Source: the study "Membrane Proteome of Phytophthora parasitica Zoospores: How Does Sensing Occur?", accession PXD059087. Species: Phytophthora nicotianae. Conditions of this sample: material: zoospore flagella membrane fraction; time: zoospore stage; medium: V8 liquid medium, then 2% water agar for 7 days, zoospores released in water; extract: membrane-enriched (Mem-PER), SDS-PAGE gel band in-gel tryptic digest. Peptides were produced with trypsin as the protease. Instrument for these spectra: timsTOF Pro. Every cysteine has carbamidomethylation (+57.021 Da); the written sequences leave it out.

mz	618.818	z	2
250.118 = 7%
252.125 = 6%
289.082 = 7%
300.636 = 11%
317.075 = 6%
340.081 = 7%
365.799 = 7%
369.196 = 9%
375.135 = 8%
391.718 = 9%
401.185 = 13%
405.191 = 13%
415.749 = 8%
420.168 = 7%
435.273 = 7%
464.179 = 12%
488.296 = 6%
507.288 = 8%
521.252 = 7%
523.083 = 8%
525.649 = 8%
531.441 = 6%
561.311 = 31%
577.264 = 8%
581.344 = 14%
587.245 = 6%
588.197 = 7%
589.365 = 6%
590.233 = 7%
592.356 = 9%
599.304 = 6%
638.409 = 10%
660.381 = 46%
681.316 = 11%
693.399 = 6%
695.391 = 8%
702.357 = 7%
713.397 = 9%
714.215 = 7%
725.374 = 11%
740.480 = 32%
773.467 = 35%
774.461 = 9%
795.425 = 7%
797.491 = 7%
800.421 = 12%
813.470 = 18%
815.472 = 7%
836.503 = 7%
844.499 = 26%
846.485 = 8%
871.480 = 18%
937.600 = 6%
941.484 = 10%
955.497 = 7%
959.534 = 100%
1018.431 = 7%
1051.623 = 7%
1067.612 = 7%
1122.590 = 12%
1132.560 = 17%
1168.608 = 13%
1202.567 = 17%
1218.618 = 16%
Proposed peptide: NYDAIVDWLK
Confidence: 0.99
Competing matches: nothing close
Mods: none
Backbone bonds with an ion: 6 of 9
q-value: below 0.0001
Neutral mass: 1235.621 Da
Fragment annotation: 250.118 = a2 | 375.135 = b3-H2O | 401.185 = internal VDW | 464.179 = b4 | 561.311 = y4 | 577.264 = b5 | 660.381 = y5 | 773.467 = y6 | 844.499 = y7 | 959.534 = y8 | 1122.590 = y9